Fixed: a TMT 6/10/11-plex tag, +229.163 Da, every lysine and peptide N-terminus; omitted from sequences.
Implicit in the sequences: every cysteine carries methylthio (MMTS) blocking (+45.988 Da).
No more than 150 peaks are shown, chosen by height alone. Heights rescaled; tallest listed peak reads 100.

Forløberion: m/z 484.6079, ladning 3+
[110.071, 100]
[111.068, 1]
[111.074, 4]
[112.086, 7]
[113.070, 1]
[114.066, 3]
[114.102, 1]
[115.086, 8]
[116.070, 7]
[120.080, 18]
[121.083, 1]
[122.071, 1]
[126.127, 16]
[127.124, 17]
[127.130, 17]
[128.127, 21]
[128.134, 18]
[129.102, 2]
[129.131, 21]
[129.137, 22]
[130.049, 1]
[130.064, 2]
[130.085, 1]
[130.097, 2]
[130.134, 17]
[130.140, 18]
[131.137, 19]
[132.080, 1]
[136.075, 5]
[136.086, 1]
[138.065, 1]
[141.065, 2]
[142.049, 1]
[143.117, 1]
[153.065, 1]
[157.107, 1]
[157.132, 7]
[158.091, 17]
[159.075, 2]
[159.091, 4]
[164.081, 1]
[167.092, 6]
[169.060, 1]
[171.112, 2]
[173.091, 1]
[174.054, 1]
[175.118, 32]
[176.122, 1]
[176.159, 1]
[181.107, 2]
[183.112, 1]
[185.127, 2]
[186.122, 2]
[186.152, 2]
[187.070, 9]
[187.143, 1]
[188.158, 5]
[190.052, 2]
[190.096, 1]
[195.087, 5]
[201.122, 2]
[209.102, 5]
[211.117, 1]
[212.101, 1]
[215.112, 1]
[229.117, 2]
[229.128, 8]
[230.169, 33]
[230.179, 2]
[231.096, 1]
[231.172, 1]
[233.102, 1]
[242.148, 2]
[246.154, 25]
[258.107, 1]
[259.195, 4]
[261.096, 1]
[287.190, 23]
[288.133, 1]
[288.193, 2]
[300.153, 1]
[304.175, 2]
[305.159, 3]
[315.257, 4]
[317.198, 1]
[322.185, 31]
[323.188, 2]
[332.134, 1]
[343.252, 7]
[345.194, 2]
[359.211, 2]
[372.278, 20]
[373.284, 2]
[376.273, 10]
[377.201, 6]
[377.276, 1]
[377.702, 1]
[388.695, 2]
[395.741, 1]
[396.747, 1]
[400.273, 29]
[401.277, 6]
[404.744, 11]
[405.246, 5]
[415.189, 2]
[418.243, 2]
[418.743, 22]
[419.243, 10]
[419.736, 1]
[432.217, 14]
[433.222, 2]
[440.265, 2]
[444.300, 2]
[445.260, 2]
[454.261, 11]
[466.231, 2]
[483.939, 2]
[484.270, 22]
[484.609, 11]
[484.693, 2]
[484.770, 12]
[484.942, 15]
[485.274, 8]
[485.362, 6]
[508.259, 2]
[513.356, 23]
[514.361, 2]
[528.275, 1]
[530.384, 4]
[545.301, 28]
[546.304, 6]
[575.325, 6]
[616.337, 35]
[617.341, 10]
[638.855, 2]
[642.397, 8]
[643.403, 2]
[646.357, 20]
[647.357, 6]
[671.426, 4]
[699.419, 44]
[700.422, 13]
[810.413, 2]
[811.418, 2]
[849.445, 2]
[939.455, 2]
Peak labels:
* 175.118 = y1 +R
* 246.154 = y2 +A
* 432.217 = y4 +GE
* 545.301 = y5 +L
* 616.337 = y6 +A
* 377.201 = y7 2+ +H
* 810.413 = y8 +G
* 939.455 = y9 +E
* 287.190 = b1 +G
* 400.273 = b2 +L
* 513.356 = b3 +L
* 642.397 = b4 +E
* 699.419 = b5 +G
* 418.743 = b6 2+ +H
* 454.261 = b7 2+ +A
* 157.107 = y1-H2O
* 158.091 = y1-NH3
* 229.128 = y2-NH3
* 415.189 = y4-NH3
* 528.275 = y5-NH3
* 445.260 = b7-H2O 2+
* 259.195 = a1
* 372.278 = a2
* 671.426 = a5
* 484.609 = prec 3+
* 143.117 = internal LG-CO
* 157.132 = internal AL-CO
* 159.075 = internal EG-CO
* 167.092 = internal GH-CO
* 169.060 = internal EG-H2O
* 171.112 = internal LG
* 181.107 = internal HA-CO
* 185.127 = internal AL
* 187.070 = internal EG
* 195.087 = internal GH
* 209.102 = internal HA
* 242.148 = internal ALG
* 258.107 = internal GEA
* 300.153 = internal LEG
* 322.185 = internal HAL
* 110.071 = immonium H
* 112.086 = immonium R-NH3
* 230.169 = cleaved tag
* 126.127 = reporter
* 127.124 = reporter
* 127.130 = reporter
* 128.127 = reporter
* 128.134 = reporter
* 129.131 = reporter
* 129.137 = reporter
* 130.134 = reporter
* 130.140 = reporter
* 131.137 = reporter
* 111.074 = immonium H isotope
* 176.122 = y1 isotope
* 231.172 = cleaved tag isotope
* 288.193 = b1 isotope
* 323.188 = internal HAL isotope
* 373.284 = a2 isotope
* 377.702 = y7 2+ isotope
* 401.277 = b2 isotope
* 419.243 = b6 2+ isotope
* 433.222 = y4 isotope
* 484.942 = prec 3+ isotope
* 485.274 = prec 3+ 2nd isotope
* 514.361 = b3 isotope
* 546.304 = y5 isotope
* 617.341 = y6 isotope
* 643.403 = b4 isotope
* 700.422 = b5 isotope
* 811.418 = y8 isotope
Best hit: GLLEGHALGEAR
Confidence: confident
Theoretical neutral mass: 1450.8095 Da
Precursor error: -5.3 ppm
Matched intensity: 78%
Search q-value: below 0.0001
Measured neutral mass: 1450.802 Da

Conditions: Organisms in this study: Mus musculus and Rattus norvegicus. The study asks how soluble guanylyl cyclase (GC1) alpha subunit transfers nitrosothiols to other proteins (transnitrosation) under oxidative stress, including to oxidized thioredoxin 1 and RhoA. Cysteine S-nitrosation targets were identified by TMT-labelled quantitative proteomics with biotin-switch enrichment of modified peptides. Cleavage enzyme: trypsin. Mass spectrometer: Q Exactive HF.